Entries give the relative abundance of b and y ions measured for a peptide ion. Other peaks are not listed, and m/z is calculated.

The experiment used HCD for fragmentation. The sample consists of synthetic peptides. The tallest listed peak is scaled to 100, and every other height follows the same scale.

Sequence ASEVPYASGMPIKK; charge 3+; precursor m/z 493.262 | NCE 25
147.1128	2	y1
159.0764	11	b2
275.2078	1	y2
288.1190	9	b3
380.7229	2	y7^2
387.1874	4	b4
416.2415	1	y8^2
484.2402	1	b5
485.3446	6	y4
497.7731	2	y9^2
546.2995	100	y10^2
595.8337	21	y11^2
647.3035	1	b6
660.3550	17	y12^2
673.4066	4	y6
703.8710	14	y13^2
760.4386	7	y7
831.4757	8	y8
994.5390	3	y9
1091.5918	7	y10

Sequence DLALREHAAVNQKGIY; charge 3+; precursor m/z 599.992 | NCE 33
182.0812	100	y1
229.1183	23	b2
295.1652	28	y2
300.1554	7	b3
418.2247	55	b7^2
453.7432	48	b8^2
480.2816	10	y4
482.2665	2	y9^2
489.2618	42	b9^2
538.7960	11	b10^2
569.3406	2	b5
595.8174	13	b11^2
608.3402	4	y5
615.3173	2	y11^2
659.8467	14	b12^2
693.3679	2	y12^2
698.3832	7	b6
722.3832	9	y6
723.8942	5	b13^2
749.9099	3	y13^2
752.4050	14	b14^2
785.4285	12	y14^2
808.9470	4	b15^2
821.4516	5	y7
835.4421	9	b7
892.4887	4	y8
906.4792	2	b8
963.5258	2	y9
977.5163	3	b9
1076.5847	2	b10

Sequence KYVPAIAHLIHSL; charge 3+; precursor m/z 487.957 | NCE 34
110.0706	100	imm. H
132.1019	18	y1
219.1339	38	y2
235.1421	50	y4^2
244.6470	2	b4^2
280.1656	2	b5^2
292.1656	10	b2
356.1928	50	y3
360.2136	15	y6^2
391.2340	23	b3
395.7321	8	y7^2
440.7556	21	b8^2
452.2742	13	y8^2
469.2769	17	y4
487.7927	10	y9^2
488.2867	44	b4
497.2976	14	b9^2
536.3191	64	y10^2
553.8397	7	b10^2
559.3239	27	b5
582.3610	15	y5
585.8533	6	y11^2
672.4079	10	b6
719.4199	20	y6
743.4450	12	b7
790.4570	17	y7
880.5040	3	b8
903.5411	7	y8
974.5782	8	y9
993.5880	2	b9
1071.6310	13	y10
1106.6721	4	b10

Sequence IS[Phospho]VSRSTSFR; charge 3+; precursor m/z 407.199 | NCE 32
175.1190	65	y1
281.0897	5	b2
322.1874	11	y2
377.2037	10	y6^2
409.2194	18	y3
420.7198	79	y7^2
470.2540	100	y8^2
510.2671	36	y4
553.7532	5	y9^2
597.2991	57	y5

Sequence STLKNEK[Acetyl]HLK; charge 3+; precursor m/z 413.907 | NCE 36
147.1128	49	y1
189.0870	29	b2
199.1315	3	y3^2
260.1969	37	y2
284.1843	3	y4^2
397.2558	54	y3
405.7271	6	y6^2
469.7745	52	y7^2
526.3166	19	y8^2
544.3090	4	b5
567.3613	31	y4
576.8404	4	y9^2
673.3515	3	b6
696.4039	24	y5
810.4468	100	y6
843.4570	2	b7
938.5418	25	y7